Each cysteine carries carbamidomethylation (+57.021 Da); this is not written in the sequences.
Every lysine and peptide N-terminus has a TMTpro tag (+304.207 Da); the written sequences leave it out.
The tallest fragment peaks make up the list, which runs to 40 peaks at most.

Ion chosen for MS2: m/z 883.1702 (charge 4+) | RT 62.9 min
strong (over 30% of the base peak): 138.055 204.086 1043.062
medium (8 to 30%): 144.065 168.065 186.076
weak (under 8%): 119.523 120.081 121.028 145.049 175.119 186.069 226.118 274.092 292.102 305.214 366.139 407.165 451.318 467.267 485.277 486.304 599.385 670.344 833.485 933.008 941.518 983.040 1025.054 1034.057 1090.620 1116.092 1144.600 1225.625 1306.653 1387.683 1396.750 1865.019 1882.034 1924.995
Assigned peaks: {"175.119": "y(1)+ +R", "486.304": "y(4)+ +PTL", "599.385": "y(5)+ +L", "833.485": "y(7)+ +SF", "1090.620": "y(10)+ +GSL", "1396.750": "b(10)+", "138.055": "oxonium HexNAc fragment", "144.065": "oxonium HexNAc fragment", "168.065": "oxonium HexNAc-2H2O", "186.076": "oxonium HexNAc-H2O", "204.086": "oxonium HexNAc", "366.139": "oxonium HexHexNAc", "941.518": "Y0++", "1043.062": "Y1++", "1116.092": "Y1+Fuc++", "1144.600": "Y2++", "1225.625": "Y3++", "1306.653": "Y4++", "1387.683": "Y5++", "1882.034": "Y0+", "120.081": "imm. F", "305.214": "whole tag"}
Top hit: MIENGSLSFLPTLR plus an N-glycan near 1648 Da; its composition is open
Match confidence: strong
Also possible: none in contention
Measured neutral mass: 3528.652 Da

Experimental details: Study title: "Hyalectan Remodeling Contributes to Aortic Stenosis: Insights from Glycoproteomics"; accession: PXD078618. The origin of the sample is Homo sapiens. The sample: material: aortic valve leaflet; extract: guanidine HCl extract, glycopeptide enriched (HILIC-Z); multiplexed groups: control valve, noncalcified and calcified regions of diseased valve, pooled reference. enzyme=trypsin. Fragmentation by HCD; spectra measured on Orbitrap Ascend.